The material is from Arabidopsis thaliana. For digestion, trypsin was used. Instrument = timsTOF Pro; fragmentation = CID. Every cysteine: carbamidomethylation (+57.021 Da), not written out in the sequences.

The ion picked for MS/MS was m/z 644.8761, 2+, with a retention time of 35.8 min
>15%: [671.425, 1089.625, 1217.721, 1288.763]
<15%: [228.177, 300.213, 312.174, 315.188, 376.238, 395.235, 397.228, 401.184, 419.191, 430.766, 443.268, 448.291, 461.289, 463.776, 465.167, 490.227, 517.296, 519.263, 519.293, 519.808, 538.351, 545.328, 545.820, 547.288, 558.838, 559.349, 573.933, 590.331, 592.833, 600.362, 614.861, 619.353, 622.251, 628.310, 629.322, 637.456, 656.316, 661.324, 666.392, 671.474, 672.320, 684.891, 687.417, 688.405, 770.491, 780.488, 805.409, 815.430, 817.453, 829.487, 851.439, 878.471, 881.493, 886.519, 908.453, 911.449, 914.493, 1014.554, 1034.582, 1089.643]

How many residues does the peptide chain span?
Length: 11 residues.

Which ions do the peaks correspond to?
461.289: y3
671.425: y5
770.491: y6
443.268: y7^2
1089.625: y9
1217.721: y10
519.263: b5
1014.554: b9
600.362: y10-H2O^2
1288.763: precursor
397.228: internal PLW

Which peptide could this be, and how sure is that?
  AKGFDVPLWKK 99%